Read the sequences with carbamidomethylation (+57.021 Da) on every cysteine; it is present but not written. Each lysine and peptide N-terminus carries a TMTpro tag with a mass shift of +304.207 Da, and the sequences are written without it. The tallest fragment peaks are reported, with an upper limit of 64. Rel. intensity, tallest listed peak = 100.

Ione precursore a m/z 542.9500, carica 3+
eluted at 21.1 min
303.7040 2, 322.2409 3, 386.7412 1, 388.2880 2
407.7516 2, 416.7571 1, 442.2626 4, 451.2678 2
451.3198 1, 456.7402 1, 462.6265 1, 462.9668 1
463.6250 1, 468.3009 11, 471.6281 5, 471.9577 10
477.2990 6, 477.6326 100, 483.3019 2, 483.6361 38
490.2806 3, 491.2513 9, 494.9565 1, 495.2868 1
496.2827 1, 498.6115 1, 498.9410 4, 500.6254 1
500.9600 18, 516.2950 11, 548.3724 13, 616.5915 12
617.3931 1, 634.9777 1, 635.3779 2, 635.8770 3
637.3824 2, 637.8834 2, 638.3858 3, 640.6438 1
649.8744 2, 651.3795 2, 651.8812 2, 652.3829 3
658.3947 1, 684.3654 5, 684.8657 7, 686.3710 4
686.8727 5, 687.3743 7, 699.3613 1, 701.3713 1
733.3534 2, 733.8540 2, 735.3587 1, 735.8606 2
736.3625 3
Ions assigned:
- 451.3198: y_1 +K
- 548.3724: y_2 +P
- 456.7402: b_4^2
- 617.3931: y_3-98
- 658.3947: b_3-98
- 407.7516: b_4-98^2
- 491.2513: b_5-98^2
Peptide: RQS[+79.9663]RS[+79.9663]PK, high, 90%
PTMs: phosphorylation on S3 and phosphorylation on S5 | Calculated mass: 1625.8301 Da | Precursor mass error: -1.2 ppm | Backbone bonds with an ion: 3 of 6 | Order taken from the database: R1-R4

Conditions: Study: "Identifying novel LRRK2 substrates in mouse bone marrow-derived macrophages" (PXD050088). Sample species: Mus musculus. Experimental condition: material: bone marrow-derived macrophages. Proteolysis: trypsin. Acquisition details: instrument Orbitrap Eclipse, fragmentation CID.